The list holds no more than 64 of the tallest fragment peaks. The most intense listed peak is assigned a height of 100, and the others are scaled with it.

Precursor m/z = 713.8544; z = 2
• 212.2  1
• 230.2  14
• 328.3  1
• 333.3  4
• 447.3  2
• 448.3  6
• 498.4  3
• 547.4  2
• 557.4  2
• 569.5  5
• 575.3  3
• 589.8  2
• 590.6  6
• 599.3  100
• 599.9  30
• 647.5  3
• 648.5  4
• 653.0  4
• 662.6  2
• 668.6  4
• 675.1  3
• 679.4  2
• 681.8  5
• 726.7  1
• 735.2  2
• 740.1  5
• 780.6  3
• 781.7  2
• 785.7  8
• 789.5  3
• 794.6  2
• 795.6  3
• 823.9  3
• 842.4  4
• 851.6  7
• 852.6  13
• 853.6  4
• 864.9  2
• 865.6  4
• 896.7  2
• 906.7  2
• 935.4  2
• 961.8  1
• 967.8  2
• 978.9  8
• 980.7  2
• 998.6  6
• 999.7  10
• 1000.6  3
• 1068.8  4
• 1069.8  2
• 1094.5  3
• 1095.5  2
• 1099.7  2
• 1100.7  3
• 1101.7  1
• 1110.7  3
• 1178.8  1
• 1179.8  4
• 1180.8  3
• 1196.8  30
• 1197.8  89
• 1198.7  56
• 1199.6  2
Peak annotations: 333.3 is y2 | 448.3 is y3 | 648.5 is y5 | 795.6 is y6 | 852.6 is y7 | 999.7 is y8 | 1100.7 is y9 | 1197.8 is y10 | 599.3 is y10²⁺ | 230.2 is b2 | 575.3 is b5 | 1094.5 is b10 | 1179.8 is y10-H2O | 557.4 is b5-H2O | 853.6 is y7+i | 1000.6 is y8+i | 1095.5 is b10+i | 1101.7 is y9+i | 1198.7 is y10+i
Putative peptide: TQPTFGFTVN(+0.98)WK
Est. probability: 0.98
Formula: C68H95N15O19
Theoretical neutral mass: 1425.6929 Da
Explained intensity: 62%
Backbone bonds with an ion: 8 of 11

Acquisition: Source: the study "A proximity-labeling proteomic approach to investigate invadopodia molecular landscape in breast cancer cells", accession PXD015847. The sample was prepared from Homo sapiens. Recorded for this sample: strain: MDA-MB-231; material: cells; extract: avidin pulldown of biotinylated proteins. Digested with trypsin. The spectra were recorded on LTQ Orbitrap Velos. Fragments were measured at unit resolution, so match them within 0.5 m/z.